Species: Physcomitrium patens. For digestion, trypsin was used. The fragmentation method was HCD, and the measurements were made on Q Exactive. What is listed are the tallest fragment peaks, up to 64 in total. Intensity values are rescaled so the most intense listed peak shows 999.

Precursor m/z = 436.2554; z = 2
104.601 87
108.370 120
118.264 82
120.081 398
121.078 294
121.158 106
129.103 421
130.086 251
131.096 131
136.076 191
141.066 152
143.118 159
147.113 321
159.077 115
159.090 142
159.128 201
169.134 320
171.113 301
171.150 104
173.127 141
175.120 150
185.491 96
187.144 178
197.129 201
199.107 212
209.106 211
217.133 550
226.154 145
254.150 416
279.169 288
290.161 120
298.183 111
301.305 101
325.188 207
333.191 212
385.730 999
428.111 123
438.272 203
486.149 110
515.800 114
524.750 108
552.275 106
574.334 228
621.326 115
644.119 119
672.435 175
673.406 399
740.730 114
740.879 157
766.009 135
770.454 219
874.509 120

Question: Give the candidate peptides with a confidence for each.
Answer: TPVQLWK
P(correct): 0.95

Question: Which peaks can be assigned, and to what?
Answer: 129.103 y1-H2O | 130.086 y1-NH3 | 147.113 y1 | 159.090 imm. W | 171.113 a2 | 199.107 b2 | 325.188 int. PVQ | 333.191 y2 | 385.730 y6^2+ | 438.272 int. PVQL | 574.334 y4 | 673.406 y5 | 770.454 y6

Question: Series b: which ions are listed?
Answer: b2.

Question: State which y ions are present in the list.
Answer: y1, y2, y4, y5 and y6.